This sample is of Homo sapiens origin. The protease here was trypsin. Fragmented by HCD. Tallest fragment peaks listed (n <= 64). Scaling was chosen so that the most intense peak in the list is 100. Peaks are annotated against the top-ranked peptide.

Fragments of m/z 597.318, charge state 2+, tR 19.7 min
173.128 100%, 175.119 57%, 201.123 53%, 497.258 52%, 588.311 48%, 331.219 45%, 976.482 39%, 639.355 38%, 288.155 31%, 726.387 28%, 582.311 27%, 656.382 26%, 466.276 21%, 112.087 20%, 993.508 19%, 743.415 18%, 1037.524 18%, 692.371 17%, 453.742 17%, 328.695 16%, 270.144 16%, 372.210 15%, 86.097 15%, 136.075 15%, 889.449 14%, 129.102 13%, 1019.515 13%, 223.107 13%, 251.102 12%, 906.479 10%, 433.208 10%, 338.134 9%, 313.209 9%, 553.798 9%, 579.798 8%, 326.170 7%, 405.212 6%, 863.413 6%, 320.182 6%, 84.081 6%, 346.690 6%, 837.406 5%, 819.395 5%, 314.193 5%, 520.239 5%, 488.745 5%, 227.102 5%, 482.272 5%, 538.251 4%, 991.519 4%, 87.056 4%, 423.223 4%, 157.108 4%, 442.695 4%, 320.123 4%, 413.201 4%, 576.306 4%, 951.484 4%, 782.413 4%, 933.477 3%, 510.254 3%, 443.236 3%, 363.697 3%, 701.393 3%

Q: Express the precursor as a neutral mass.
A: 1192.621 Da, where the mass equals 2 times (m/z − 1.00728).

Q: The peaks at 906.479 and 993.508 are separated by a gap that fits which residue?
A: Between the peaks lies a gap of 87.029, matching serine (S), for which the residue mass is 87.032.

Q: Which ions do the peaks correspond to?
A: 175.119 is y1 +R, 331.219 is y2 +R, 656.382 is y5 +PVE, 328.695 is y5^2, 743.415 is y6 +S, 372.210 is y6^2, 906.479 is y7 +Y, 453.742 is y7^2, 993.508 is y8 +S, 497.258 is y8^2, 553.798 is y9^2 +L, 201.123 is b2 +SL, 288.155 is b3 +S, 538.251 is b5 +YS, 863.413 is b8 +PVE, 1019.515 is b9 +R, 157.108 is y1-H2O, 313.209 is y2-H2O, 314.193 is y2-NH3, 443.236 is y3-NH3, 639.355 is y5-NH3, 320.182 is y5-NH3^2, 726.387 is y6-NH3, 363.697 is y6-NH3^2, 889.449 is y7-NH3, 976.482 is y8-NH3, 488.745 is y8-NH3^2, 270.144 is b3-H2O, 433.208 is b4-H2O, 520.239 is b5-H2O, 173.128 is a2, 510.254 is a5, 991.519 is a9, 588.311 is parent-H2O^2, 223.107 is int. SY-CO, 251.102 is int. SY, 320.123 is int. SYS-H2O, 326.170 is int. PVE, 338.134 is int. SYS, 413.201 is int. SPVE, 482.272 is int. PVER, 86.097 is L/I immonium, 112.087 is R-NH3 immonium, 136.075 is Y immonium

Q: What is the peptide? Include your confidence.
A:
- SLSYSPVERR, 0.99

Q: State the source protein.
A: Serine/arginine repetitive matrix protein 2 (SRRM2, Q9UQ35), residues 2690 to 2699.

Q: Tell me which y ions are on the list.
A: y1, y2, y5, y6, y7, y8 and y9.

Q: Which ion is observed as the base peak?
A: What appears at m/z 173.128 is a2, namely the first 2 residues (SL), charge 1+, minus CO.

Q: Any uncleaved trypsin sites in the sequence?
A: The missed-cleavage count is 1, with no cut after R9.